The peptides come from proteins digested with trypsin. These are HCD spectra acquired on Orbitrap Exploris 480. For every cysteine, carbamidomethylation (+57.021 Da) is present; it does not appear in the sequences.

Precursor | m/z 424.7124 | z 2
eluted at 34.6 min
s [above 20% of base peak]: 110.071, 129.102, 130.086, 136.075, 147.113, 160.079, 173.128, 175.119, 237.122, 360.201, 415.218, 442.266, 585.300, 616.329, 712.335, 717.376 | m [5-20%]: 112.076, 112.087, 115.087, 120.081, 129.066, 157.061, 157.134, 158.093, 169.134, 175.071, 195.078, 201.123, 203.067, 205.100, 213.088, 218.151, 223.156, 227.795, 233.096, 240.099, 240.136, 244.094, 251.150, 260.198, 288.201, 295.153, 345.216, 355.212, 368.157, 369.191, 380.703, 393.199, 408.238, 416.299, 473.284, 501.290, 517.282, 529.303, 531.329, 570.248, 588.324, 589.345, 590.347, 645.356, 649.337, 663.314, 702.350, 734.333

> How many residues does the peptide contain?
8 residues in total.

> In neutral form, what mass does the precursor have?
847.410 Da, where the mass equals 2 times (m/z − 1.00728).

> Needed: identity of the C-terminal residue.
Lysine [K].

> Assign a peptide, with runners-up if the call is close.
  MTSSPPTK (near certain, 99%)

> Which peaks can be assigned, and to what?
147.113: y1 +K, 345.216: y3 +PT, 442.266: y4 +P, 529.303: y5 +S, 616.329: y6 +S, 717.376: y7 +T, 233.096: b2 +MT, 129.102: y1-18, 130.086: y1-17, 205.100: a2

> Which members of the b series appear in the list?
b2.

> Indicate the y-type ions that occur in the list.
y1, y3, y4, y5, y6 and y7.

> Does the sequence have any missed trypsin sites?
Count: 0.